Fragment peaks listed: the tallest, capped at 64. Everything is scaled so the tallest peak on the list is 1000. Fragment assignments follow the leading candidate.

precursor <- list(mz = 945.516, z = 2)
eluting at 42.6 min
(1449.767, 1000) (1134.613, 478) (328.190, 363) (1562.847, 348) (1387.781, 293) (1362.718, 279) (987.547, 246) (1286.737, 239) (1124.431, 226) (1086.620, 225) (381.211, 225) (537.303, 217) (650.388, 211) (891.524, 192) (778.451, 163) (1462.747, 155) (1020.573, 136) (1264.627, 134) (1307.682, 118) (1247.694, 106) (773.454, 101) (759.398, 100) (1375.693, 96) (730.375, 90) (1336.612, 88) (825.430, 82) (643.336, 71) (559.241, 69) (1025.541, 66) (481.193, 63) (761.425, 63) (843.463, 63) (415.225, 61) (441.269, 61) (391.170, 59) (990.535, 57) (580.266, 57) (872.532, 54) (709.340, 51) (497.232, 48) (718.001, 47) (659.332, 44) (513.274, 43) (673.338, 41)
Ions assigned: 328.190: b3+; 381.211: y3+; 441.269: b4+; 537.303: y5+; 643.336: b6+; 650.388: y6+; 761.425: y7-NH3+; 778.451: y7+; 891.524: y8+; 1020.573: y9+; 1134.613: y10+; 1247.694: y11+; 1362.718: y12+; 1449.767: y13+; 1562.847: y14+
Best match: LDVLSDLNEIQLGVAYK 99%
Formula: C85H140N20O28 | Monoisotopic mass: 1889.0146 Da | Matched intensity: 56% | Precursor neutral mass: 1889.017 Da

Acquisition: Organism: Arabidopsis thaliana. Cleaved with trypsin. For these measurements the instrument was Q Exactive.